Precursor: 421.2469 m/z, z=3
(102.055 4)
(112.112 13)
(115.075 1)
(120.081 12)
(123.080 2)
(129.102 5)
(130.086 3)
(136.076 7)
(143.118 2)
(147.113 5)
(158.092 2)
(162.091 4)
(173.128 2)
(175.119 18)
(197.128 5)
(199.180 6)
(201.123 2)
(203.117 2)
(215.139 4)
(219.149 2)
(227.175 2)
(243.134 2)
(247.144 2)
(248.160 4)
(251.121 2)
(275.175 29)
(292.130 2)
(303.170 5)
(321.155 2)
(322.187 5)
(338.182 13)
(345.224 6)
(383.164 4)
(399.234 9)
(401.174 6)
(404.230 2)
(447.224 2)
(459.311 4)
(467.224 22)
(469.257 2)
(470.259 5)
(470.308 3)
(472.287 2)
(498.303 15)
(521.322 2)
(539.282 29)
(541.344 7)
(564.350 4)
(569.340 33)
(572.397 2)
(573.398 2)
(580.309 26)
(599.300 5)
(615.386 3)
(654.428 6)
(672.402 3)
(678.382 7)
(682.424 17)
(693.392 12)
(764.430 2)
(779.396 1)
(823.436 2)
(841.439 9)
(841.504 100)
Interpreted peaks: 102.055 is E immonium, 136.076 is Y immonium, 158.092 is y1-NH3, 175.119 is y1, 321.155 is y2-NH3, 338.182 is y2, 399.234 is b3, 467.224 is y3, 470.308 is a4, 498.303 is b4, 541.344 is a5, 569.340 is b5, 580.309 is y4, 654.428 is a6, 682.424 is b6, 693.392 is y5, 764.430 is y6
Peptide call: RLEVALIEYR
Match confidence: confident, 99%
Chemical formula: C57H96N16O16; Theoretical neutral mass: 1260.7190 Da; Mass error: -0.1 ppm; Residues the ladder does not order: R1-E3

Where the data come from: The sample is from Nicotiana benthamiana. Conditions of this sample: material: leaf nuclear fractions and isolated Cajal bodies; extract: fluorescence-activated sorted nuclei and particles, crosslink reversed; method: label-free, Orbitrap Exploris 480, top20 HCD; pooled peak list. The digestion used trypsin. These are deconvoluted peaks, so an ion of higher charge, the precursor included, can appear at its 1+ m/z.